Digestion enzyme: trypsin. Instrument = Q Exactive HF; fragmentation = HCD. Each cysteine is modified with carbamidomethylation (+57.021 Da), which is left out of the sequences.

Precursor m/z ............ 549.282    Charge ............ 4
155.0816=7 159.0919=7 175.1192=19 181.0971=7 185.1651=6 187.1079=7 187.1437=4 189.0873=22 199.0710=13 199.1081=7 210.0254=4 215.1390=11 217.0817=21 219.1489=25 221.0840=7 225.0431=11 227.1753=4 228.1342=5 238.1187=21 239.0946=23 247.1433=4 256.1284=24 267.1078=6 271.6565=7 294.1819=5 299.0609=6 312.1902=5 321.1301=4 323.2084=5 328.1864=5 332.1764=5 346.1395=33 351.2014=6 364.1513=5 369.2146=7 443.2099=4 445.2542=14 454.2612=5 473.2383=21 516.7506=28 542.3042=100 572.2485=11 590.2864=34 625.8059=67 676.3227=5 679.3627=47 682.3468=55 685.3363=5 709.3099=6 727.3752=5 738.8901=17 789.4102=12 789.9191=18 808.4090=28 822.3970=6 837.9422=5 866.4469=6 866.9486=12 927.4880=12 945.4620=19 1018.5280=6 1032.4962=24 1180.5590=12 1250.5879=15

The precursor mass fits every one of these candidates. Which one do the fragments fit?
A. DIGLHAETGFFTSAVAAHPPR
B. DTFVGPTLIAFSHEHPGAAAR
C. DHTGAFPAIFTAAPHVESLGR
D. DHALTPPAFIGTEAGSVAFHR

Option B, DTFVGPTLIAFSHEHPGAAAR.

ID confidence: almost certain, 99%
Ions assigned: 155.08 = int(GP); 175.12 = y(1)+; 181.10 = int(PT-H2O); 187.14 = int(TL-CO); 189.09 = a(2)+; 199.07 = b(2)-H2O+; 199.11 = int(PT); 215.14 = int(TL); 217.08 = b(2)+; 219.15 = int(FV-CO); 227.18 = int(LI); 238.12 = int(GPT-H2O); 247.14 = int(FV); 256.13 = int(GPT); 267.11 = int(HE); 271.66 = y(6)++; 294.18 = int(PTL-H2O); 312.19 = int(PTL); 346.14 = b(3)-H2O+; 364.15 = b(3)+; 369.21 = int(GPTL); 445.25 = y(5)+; 473.24 = y(9)++; 516.75 = y(10)++; 542.30 = y(6)+; 590.29 = y(11)++; 625.81 = y(12)++; 679.36 = y(7)+; 682.35 = y(13)++; 738.89 = y(14)++; 789.41 = y(15)++; 789.92 = y(15)++ M+1; 808.41 = y(8)+; 837.94 = y(16)++; 866.45 = y(17)++; 866.95 = y(17)++ M+1; 945.46 = y(9)+; 1032.50 = y(10)+; 1250.59 = y(12)+